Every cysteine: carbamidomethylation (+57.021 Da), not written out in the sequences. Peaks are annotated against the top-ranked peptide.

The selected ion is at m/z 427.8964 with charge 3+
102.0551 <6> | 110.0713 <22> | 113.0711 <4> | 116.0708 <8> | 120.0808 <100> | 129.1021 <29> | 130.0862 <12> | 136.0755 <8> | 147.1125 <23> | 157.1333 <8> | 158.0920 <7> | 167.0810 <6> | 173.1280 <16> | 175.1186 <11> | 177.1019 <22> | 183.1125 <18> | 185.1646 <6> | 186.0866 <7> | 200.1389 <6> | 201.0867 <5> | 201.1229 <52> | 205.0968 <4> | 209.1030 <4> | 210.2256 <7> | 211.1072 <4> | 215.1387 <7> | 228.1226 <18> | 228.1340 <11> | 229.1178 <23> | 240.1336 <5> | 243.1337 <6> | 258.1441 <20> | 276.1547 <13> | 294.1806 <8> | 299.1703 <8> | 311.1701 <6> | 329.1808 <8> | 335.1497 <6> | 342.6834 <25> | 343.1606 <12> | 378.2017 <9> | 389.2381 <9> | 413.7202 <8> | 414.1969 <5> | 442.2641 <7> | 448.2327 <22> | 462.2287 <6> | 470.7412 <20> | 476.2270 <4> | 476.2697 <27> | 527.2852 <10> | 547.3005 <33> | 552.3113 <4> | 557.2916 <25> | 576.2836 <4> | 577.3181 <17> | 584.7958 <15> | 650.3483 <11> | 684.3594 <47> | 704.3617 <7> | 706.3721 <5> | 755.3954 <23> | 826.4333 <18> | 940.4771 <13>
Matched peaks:
201.1229  a2
684.3594  y5
547.3005  y4
342.6834  y5^2
755.3954  y6
229.1178  b2
448.2327  y3
110.0713  immonium H
470.7412  y8^2
826.4333  y7
584.7958  y10^2
940.4771  y8
343.1606  int(DLN)
228.1340  int(LN)
175.1186  y1
527.2852  b5
378.2017  y6^2
299.1703  int(LNA)
413.7202  y7^2
158.0920  y1-NH3
186.0866  int(NA)
462.2287  y8-NH3^2
335.1497  y2
200.1389  int(LN-CO)
414.1969  int(DLNA)
211.1072  b2-H2O
209.1030  int(AH)
576.2836  y10-NH3^2
Best candidate: LDLNAAHVICR
Certainty: 0.99
Calculated monoisotopic mass: 1280.6659 Da; Mass error: +1.1 ppm; Share of listed intensity explained: 47%; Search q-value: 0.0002; Neutral mass: 1280.667 Da; Order not fixed by the main ion series: none

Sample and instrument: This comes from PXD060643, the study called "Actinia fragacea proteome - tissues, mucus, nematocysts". The specimen is from Actinia fragacea. Sample conditions: extract: SDT buffer protein extract, trypsin digest. Peptides were produced with trypsin as the protease. The mass spectrometer used for acquisition was Q Exactive HF.